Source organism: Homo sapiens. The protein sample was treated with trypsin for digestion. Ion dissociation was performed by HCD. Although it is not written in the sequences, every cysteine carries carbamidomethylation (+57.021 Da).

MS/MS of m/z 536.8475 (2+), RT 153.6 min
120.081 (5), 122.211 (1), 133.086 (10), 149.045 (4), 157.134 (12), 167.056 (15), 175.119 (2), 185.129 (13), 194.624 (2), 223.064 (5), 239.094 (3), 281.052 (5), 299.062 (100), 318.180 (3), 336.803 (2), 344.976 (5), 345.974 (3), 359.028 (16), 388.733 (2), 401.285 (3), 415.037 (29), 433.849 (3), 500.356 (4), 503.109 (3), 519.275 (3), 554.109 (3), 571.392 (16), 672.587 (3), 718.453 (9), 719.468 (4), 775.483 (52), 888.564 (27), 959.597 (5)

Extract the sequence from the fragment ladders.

The precursor at m/z 536.8475 with charge 2+ has a neutral mass of 1071.680 Da.

In the y series, reading runs from the C-terminus and begins at water plus a proton (19.018):
y1 175.119: +156.101 = R
y3 401.285: +226.166 = tentatively L/I + L/I
y4 500.356: +99.071 = V
y5 571.392: +71.036 = A
y6 718.453: +147.061 = F
y7 775.483: +57.030 = G
y8 888.564: +113.081 = L/I
y9 959.597: +71.033 = A
Last y ion to whole peptide (MH+): 113.09 = L/I

So far the sequence reads LALGFAV[gap 226.166]R, with masses in place of the unread parts. L = Leu or Ile.

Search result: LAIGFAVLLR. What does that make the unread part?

226.166 Da is LL, whose residues add up to 226.168.
The peptide's calculated mass is 1071.680 Da.

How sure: firm
Identified fragments:
mz,ion
775.483,y7
888.564,y8
571.392,y5
185.129,b2
157.134,a2
718.453,y6
959.597,y9
120.081,F immonium
500.356,y4
401.285,y3
318.180,int IGF
175.119,y1